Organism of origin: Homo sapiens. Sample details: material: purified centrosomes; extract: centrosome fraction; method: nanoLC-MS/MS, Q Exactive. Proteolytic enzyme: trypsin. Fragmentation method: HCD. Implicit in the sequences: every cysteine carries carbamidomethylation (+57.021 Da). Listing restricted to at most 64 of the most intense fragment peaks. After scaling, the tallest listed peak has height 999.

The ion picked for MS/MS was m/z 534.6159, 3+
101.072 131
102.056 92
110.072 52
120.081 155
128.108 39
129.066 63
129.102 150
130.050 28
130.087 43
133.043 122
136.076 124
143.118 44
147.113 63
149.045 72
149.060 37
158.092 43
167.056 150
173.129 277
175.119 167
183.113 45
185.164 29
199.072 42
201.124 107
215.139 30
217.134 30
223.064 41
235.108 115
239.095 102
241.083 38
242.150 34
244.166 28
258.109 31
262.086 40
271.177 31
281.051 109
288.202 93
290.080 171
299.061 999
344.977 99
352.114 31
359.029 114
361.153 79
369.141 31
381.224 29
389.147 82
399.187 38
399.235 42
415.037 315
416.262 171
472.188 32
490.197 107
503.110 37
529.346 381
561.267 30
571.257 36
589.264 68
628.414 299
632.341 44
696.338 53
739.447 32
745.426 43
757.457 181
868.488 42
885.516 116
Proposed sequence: SLCEVQQEVLQLR
Confidence: 99%
Alternative assignments: -
Monoisotopic mass: 1600.8243 Da | Precursor error: +1.0 ppm | From protein: Pericentrin (PCNT, O95613) | Species: Homo sapiens | Measured neutral mass: 1600.826 Da | Order taken from the database: S1-L2
Annotated peaks:
101.072 131 immonium Q
102.056 92 immonium E
110.072 52 ?
120.081 155 ?
128.108 39 ?
129.066 63 ?
129.102 150 ?
130.050 28 ?
130.087 43 ?
133.043 122 immonium C(cam)
136.076 124 ?
143.118 44 ?
147.113 63 ?
149.045 72 ?
149.060 37 ?
158.092 43 y1-NH3
167.056 150 ?
173.129 277 a2
175.119 167 y1
183.113 45 b2-H2O
185.164 29 ?
199.072 42 ?
201.124 107 b2
215.139 30 ?
217.134 30 ?
223.064 41 ?
235.108 115 ?
239.095 102 ?
241.083 38 ?
242.150 34 ?
244.166 28 ?
258.109 31 ?
262.086 40 ?
271.177 31 y2-NH3
281.051 109 ?
288.202 93 y2
290.080 171 ?
299.061 999 ?
344.977 99 ?
352.114 31 ?
359.029 114 ?
361.153 79 b3
369.141 31 ?
381.224 29 ?
389.147 82 internal-CEV
399.187 38 ?
399.235 42 y3-NH3
415.037 315 ?
416.262 171 y3
472.188 32 b4-H2O
490.197 107 b4
503.110 37 ?
529.346 381 y4
561.267 30 a5
571.257 36 b5-H2O
589.264 68 b5
628.414 299 y5
632.341 44 ?
696.338 53 ?
739.447 32 y6-H2O
745.426 43 ?
757.457 181 y6
868.488 42 y7-NH3
885.516 116 y7